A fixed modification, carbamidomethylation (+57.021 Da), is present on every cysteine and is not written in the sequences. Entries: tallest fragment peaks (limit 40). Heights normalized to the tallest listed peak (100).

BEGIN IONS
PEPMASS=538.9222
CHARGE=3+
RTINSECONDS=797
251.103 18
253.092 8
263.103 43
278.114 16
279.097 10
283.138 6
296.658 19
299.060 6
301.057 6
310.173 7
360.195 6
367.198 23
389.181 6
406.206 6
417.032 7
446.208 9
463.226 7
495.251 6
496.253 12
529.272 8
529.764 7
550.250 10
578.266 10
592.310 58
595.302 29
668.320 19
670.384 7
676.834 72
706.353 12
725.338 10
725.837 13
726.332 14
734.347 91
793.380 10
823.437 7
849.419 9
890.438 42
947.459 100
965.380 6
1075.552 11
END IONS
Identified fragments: 310.173 y2 | 367.198 y3 | 592.310 y5 | 296.658 y5++ | 706.353 y6 | 793.380 y7 | 890.438 y8 | 947.459 y9 | 1075.552 y10 | 595.302 y11++ | 676.834 y12++ | 734.347 y13++ | 263.103 b2 | 529.272 y10-H2O++ | 529.764 y10-NH3++ | 668.320 y12-NH3++ | 446.208 b8-H2O++ | 251.103 int(DY-CO) | 278.114 int(YN) | 279.097 int(DY) | 406.206 int(YNK)
Proposed sequence: FDYNKGPSNPQGYK
Certainty: 99%
Mods: none | Formula: C73H103N19O23 | Mass error: -1.6 ppm | Observed mass: 1613.745 Da

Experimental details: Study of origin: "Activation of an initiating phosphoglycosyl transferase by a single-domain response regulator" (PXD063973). Organism: Myxococcus xanthus DK 1622. Conditions of this sample: strain: DK1622 background; material: cells. Protease for the digest: trypsin. Instrument = Orbitrap Exploris 480; fragmentation = HCD.